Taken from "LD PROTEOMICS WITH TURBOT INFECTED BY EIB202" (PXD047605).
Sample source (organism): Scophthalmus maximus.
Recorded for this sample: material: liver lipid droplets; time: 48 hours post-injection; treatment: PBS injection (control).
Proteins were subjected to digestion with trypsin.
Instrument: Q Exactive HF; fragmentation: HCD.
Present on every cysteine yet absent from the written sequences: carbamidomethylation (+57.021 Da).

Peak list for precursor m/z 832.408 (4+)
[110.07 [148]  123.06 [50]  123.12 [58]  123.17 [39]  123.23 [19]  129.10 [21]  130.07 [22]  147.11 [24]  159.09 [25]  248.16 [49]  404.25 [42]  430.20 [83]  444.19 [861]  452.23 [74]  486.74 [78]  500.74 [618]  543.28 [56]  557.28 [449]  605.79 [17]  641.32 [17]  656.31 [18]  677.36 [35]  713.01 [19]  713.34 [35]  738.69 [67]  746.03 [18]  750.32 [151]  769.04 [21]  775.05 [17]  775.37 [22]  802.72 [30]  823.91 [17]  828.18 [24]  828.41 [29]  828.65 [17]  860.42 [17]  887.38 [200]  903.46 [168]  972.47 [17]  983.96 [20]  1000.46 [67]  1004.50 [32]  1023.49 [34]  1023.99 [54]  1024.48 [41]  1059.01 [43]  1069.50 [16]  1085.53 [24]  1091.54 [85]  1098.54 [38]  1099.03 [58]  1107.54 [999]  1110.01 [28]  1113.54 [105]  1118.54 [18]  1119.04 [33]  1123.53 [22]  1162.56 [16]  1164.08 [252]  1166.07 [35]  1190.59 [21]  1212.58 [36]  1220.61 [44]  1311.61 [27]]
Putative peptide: RDYWEHILPASGRPNCPSVSTPESWGVTK
Confidence: very strong, 99%
Close rivals: none found
Monoisotopic mass: 3325.5938 Da
Intensity explained: 85%
Order taken from the database: R1-E5, S11-S18, P22-E23, S24-W25, G26-V27
Ions assigned: [(110.07, "Imm-H"), (129.10, "y1-H2O"), (147.11, "y1"), (159.09, "Imm-W"), (248.16, "y2"), (404.25, "y4"), (444.19, "b6++"), (452.23, "y8++"), (500.74, "b7++"), (557.28, "b8++"), (641.32, "b10++"), (677.36, "y6"), (713.01, "b18+++"), (713.34, "b18+++ M+1"), (738.69, "y21+++"), (746.03, "b19+++"), (750.32, "b5"), (775.05, "b20+++"), (887.38, "b6"), (903.46, "y8"), (972.47, "a7"), (1000.46, "b7"), (1004.50, "y9"), (1023.49, "y19++"), (1023.99, "y19++ M+1"), (1059.01, "y20++"), (1091.54, "y10"), (1098.54, "y21-H2O++"), (1099.03, "y21-NH3++"), (1107.54, "y21++"), (1113.54, "b8"), (1118.54, "b19++"), (1119.04, "b19++ M+1"), (1164.08, "y22++"), (1212.58, "b21++"), (1220.61, "y23++")]